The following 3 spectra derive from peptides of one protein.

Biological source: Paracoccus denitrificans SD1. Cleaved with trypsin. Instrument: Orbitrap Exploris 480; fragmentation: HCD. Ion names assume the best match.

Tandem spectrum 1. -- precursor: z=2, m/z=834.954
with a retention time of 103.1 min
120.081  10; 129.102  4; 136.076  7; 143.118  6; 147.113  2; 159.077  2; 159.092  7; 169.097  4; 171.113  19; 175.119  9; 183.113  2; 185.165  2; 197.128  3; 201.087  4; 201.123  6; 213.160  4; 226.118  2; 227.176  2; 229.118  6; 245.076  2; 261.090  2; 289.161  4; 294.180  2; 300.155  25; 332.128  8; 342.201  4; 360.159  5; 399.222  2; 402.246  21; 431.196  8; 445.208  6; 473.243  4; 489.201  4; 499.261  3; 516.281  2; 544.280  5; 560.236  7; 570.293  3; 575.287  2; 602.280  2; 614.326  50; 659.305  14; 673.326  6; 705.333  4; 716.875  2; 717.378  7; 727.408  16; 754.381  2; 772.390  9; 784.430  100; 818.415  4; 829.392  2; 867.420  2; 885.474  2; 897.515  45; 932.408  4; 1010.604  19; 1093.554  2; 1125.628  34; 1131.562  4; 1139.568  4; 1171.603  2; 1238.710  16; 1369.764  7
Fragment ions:
y(8)	784.43
y(6)	614.33
y(9)	897.52
y(11)	1125.63
b(3)	300.16
y(4)	402.25
y(10)	1010.60
b(2)	171.11
y(12)	1238.71
y(7)	727.41
b(6)	659.31
y(1)	175.12
b(7)	772.39
AEM internal	332.13
b(4)	431.20
AEML internal	445.21
a(2)	143.12
LD internal	229.12
LD-28 internal	201.12
MLD internal	360.16
b(5)	544.28
AE internal	201.09
y(3)	289.16
MLDL internal	473.24
LDL internal	342.20
EMLD internal	489.20
y(5)-18	499.26
EM internal	261.09
DLIG internal	399.22
b(8)	885.47
b(7)-18	754.38
LI internal	227.18
Top hit: VAEMLDLIGLPDLGGR 0.99

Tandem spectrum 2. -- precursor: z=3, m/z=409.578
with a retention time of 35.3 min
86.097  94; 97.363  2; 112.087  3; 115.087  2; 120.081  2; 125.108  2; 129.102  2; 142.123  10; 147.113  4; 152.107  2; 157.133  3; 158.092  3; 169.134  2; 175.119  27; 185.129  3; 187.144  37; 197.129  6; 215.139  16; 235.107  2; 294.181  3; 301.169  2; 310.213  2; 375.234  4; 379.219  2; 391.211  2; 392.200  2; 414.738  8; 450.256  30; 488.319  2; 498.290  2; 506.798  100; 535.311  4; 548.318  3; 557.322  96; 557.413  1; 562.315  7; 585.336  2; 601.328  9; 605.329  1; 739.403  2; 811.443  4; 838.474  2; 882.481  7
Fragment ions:
y(9)^2	506.80
y(10)^2	557.32
imm L/I	86.10
a(2)	187.14
y(8)^2	450.26
y(1)	175.12
b(2)	215.14
y(5)	601.33
y(7)^2	414.74
y(8)-17	882.48
b(2)-18	197.13
y(7)-17	811.44
y(3)	375.23
LA-28 internal	157.13
LA internal	185.13
y(10)-18^2	548.32
y(1)-17	158.09
imm R-17	112.09
y(9)-17^2	498.29
y(5)^2	301.17
b(3)-18	310.21
y(6)^2	379.22
Top hit: ITLAARPESLR 0.99

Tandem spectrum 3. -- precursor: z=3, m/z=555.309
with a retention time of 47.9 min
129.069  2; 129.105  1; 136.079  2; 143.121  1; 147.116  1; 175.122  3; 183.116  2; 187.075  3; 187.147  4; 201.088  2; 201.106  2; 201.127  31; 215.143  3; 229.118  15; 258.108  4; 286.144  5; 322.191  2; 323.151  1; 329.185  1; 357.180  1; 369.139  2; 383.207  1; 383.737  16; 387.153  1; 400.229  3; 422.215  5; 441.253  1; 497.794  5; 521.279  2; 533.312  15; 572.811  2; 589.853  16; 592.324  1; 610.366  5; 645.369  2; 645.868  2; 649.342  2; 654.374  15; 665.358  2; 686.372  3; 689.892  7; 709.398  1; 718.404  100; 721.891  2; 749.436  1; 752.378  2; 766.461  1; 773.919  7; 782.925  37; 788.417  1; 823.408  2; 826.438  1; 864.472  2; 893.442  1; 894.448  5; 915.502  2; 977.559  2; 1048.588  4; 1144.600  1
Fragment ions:
y(14)^2	718.40
y(15)^2	782.93
y(7)^2	383.74
y(11)^2	589.85
b(2)	229.12
y(12)^2	654.37
y(10)^2	533.31
y(13)^2	689.89
y(15)-18^2	773.92
y(6)	610.37
y(9)^2	497.79
EGA internal	258.11
y(10)-17	1048.59
y(4)	400.23
AE internal	201.09
y(8)-17	864.47
y(12)-17^2	645.87
y(12)-18^2	645.37
y(9)-17	977.56
y(7)	766.46
y(14)-18^2	709.40
y(4)-17	383.21
b(4)	357.18
EGAE internal	387.15
y(8)^2	441.25
y(7)-17	749.44
Top hit: VEGAEIALDRPLPAGR 0.99
Probably mixed in: HANVVAGEAGGITQHIGAYQVK [z=4] - b(4) 422.22, b(5) 521.28, b(6) 592.32, b(7) 649.34, y(6) 665.36, y(8) 915.50

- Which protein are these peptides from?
  ABC transporter related protein (Pden_0832, A1B0A0).

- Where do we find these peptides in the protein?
  VAEMLDLIGLPDLGGR (114-129), VEGAEIALDRPLPAGR (254-269), ITLAARPESLR (270-280).

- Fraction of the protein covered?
  The peptides include 43 of the 344 residues of the protein (12%).